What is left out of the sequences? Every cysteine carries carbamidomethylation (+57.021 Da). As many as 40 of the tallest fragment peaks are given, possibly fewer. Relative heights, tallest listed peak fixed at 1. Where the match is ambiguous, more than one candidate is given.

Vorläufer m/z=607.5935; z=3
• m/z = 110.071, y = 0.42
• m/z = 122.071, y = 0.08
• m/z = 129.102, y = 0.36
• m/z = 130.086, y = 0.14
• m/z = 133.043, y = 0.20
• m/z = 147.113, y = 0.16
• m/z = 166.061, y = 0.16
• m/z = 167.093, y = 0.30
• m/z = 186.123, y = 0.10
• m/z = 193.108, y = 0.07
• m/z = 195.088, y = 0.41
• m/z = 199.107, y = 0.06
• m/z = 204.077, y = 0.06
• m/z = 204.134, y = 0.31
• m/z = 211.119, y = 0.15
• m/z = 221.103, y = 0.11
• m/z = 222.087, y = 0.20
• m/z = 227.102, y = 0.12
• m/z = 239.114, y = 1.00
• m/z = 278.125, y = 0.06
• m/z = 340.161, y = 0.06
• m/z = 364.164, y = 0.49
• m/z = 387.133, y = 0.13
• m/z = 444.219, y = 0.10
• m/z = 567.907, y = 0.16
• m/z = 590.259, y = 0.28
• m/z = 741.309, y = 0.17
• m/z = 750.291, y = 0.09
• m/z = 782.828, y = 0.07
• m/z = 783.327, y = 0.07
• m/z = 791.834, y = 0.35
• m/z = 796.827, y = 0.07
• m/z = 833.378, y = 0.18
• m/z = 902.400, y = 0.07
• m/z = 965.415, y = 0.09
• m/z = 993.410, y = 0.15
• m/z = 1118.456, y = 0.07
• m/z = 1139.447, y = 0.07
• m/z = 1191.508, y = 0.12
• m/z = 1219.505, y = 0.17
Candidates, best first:
* THTGERPYECPECGK | 99%
Elemental formula: C74H113N23O27S2 | Calculated mass: 1819.7618 Da | Backbone bonds with an ion: 8 of 14 | Neutral mass: 1819.759 Da
Matched peaks:
239.114	b2
364.164	y3
110.071	Imm-H
129.102	y1-18
791.834	y13(2+)
204.134	y2
590.259	y5
133.043	Imm-C(cam)
741.309	y12(2+)
147.113	y1
211.119	a2
130.086	y1-17
387.133	int ECP
227.102	int PE
221.103	b2-18
186.123	y2-18
444.219	int TGER
750.291	y6
783.327	y13-17(2+)
782.828	y13-18(2+)
1139.447	y9
340.161	b3
199.107	int PE-28

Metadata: Recorded for this sample: run type: standard. Fragmentation was done with HCD. Material: synthetic peptides.